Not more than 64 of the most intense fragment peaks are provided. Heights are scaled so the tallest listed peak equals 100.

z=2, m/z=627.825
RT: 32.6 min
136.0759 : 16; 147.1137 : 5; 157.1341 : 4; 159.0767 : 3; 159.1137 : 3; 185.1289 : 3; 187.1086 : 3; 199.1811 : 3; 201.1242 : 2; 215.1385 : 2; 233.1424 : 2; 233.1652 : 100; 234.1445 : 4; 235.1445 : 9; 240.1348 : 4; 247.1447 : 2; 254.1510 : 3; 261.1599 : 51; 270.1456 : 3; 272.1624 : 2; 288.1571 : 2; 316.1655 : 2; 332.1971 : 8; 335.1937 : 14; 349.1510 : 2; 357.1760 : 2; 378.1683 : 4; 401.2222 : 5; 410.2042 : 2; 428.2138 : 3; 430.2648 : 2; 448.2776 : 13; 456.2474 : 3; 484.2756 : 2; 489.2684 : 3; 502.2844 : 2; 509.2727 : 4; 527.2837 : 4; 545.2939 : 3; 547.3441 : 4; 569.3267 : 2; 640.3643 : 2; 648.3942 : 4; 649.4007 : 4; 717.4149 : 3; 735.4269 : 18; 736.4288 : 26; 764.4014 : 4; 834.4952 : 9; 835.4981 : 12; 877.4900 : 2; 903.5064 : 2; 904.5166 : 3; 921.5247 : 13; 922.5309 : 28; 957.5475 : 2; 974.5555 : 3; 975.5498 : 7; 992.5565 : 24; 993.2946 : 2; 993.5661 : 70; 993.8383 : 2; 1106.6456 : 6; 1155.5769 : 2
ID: VYDLFQDINK (0.99)
PTMs: none | Share of listed intensity explained: 17% | Cleavages seen: 6 of 9 | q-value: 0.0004
Peak labels: 136.0759 = immonium Y | 147.1137 = y1 | 235.1445 = a2 | 261.1599 = y2 | 378.1683 = b3 | 489.2684 = y4 | 764.4014 = y6 | 877.4900 = y7 | 1155.5769 = y9
Probable co-eluting peptide: FLASVSTVLTSK, charge 2, m/z 626.86; its peaks: 234.1445 = y2 | 332.1971 = b3 | 335.1937 = y3 | 448.2776 = y4 | 648.3942 = y6 | 735.4269 = y7 | 834.4952 = y8

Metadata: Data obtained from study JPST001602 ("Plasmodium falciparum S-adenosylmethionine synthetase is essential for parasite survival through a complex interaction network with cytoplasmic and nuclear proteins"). Conditions of this sample: organism: Plasmodium falciparum; strain: NF54; extract: streptavidin pull-down of biotinylated proteins; method: nanoLC-MS/MS Orbitrap Exploris 480 DDA positive mode. Digestion protease: trypsin. Fragmentation technique: HCD.